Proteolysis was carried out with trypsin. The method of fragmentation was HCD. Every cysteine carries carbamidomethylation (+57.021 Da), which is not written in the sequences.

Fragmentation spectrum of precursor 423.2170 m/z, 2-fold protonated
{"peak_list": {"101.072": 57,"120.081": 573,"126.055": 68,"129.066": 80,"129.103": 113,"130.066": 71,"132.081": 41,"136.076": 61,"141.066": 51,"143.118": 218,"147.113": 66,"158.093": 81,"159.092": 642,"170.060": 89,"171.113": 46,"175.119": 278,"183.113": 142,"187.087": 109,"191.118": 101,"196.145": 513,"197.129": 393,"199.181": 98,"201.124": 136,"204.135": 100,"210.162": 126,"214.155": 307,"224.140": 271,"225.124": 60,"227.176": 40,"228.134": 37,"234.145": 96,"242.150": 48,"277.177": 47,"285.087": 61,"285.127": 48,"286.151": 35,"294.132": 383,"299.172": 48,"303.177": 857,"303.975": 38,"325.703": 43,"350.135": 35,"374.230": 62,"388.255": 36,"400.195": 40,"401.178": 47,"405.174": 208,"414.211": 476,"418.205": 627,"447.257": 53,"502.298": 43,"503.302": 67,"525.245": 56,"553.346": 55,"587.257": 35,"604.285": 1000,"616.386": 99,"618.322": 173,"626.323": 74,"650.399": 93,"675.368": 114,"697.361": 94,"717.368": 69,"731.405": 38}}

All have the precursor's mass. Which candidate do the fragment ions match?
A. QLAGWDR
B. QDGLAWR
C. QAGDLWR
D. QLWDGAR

Answer: D
Matched b and y ions: 4 for A, 2 for B, 2 for C and 6 for D.

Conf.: near certain
Peak labels: 175.12: y1, 303.18: y3, 418.21: y4, 604.29: y5, 717.37: y6, 242.15: b2, 158.09: y1-NH3, 286.15: y3-NH3, 400.20: y4-H2O, 401.18: y4-NH3, 587.26: y5-NH3, 294.13: y5-NH3²⁺, 224.14: b2-H2O, 225.12: b2-NH3, 525.25: b4-H2O, 101.07: a1, 214.16: a2, 414.21: p-H2O²⁺, 129.07: int GA, 159.09: imm W